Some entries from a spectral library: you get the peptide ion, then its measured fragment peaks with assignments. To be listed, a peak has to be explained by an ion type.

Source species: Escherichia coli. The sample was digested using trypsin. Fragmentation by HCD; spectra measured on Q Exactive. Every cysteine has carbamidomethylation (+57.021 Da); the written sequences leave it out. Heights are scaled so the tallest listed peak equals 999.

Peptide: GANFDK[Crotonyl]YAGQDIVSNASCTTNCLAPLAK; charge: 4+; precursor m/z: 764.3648
101.071 119 a2
120.081 101 immonium F
129.066 125 b2
129.102 129 y1-H2O
130.086 82 y1-NH3
133.043 128 immonium C(cam)
136.076 179 immonium Y
147.113 150 y1
158.093 47 internal AN-CO
183.149 82 internal PL-CO
186.087 172 internal AN
200.139 61 y2-H2O
201.123 150 y2-NH3
202.082 163 internal SN
211.144 92 internal PL
218.150 268 y2
229.118 91 internal DI
243.109 116 b3
244.092 66 internal QD
248.070 48 internal SC
273.119 129 internal SNA
282.181 138 internal LAP
301.114 160 internal GQD
301.151 50 internal VSN
312.156 73 internal DK[Crotonyl]
331.234 58 y3
362.183 61 a4
390.177 49 b4
428.287 999 y4
459.222 72 internal FDK[Crotonyl]
475.219 52 internal DK[Crotonyl]Y
499.324 337 y5
505.204 49 b5
612.409 170 y6
683.315 58 b6-H2O
684.302 70 b6-NH3
701.324 153 b6
772.442 151 y7
846.371 64 b7-H2O
847.364 79 b7-NH3
864.388 101 b7
886.482 158 y8
918.394 66 b8-NH3
935.422 100 b8
987.533 118 y9
1088.577 99 y10
1235.531 138 b11
1248.605 57 y11
Probability correct: 0.99